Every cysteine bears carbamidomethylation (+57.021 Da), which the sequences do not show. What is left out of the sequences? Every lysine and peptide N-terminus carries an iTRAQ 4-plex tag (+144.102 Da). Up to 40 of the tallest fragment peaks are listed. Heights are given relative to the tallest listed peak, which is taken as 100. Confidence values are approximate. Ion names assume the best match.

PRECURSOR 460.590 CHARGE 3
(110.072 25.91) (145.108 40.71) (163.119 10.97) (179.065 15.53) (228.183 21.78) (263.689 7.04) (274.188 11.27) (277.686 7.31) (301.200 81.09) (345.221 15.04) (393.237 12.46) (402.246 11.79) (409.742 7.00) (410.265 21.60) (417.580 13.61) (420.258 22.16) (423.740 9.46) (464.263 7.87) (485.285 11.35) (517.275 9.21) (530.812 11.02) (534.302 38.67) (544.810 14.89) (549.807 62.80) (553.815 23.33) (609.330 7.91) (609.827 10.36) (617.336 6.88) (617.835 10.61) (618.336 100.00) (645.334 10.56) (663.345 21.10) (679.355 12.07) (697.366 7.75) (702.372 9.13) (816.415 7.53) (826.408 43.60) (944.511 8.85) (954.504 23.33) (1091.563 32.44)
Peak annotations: 420.26 is y(2); 534.30 is y(3); 663.35 is y(4); 826.41 is y(5); 549.81 is y(6)²⁺; 277.69 is b(2)²⁺; 423.74 is b(4)²⁺; 402.25 is y(2)-H2O; 517.28 is y(3)-NH3; 645.33 is y(4)-H2O; 679.36 is int. KYEN; 110.07 is immonium H; 145.11 is cleaved tag
Interpretation: HKYENKE
Probability correct: 0.99
Next best: none found
Molecular formula: C53[13C]9H98N15[15N]3O17
Calculated mass: 1378.7570 Da
Bond coverage: 5 of 6
Protein: Cytochrome b-c1 complex subunit 9 (Uqcr10, Q8R1I1)
Protein positions: 58-64
Observed mass: 1378.748 Da

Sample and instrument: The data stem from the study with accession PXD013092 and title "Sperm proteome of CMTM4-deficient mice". Sample organism: Mus musculus. Sample details: material: sperm; itraq mix: Cmtm4 knockout and wild type. The sample was digested using trypsin. Data were collected on Q Exactive.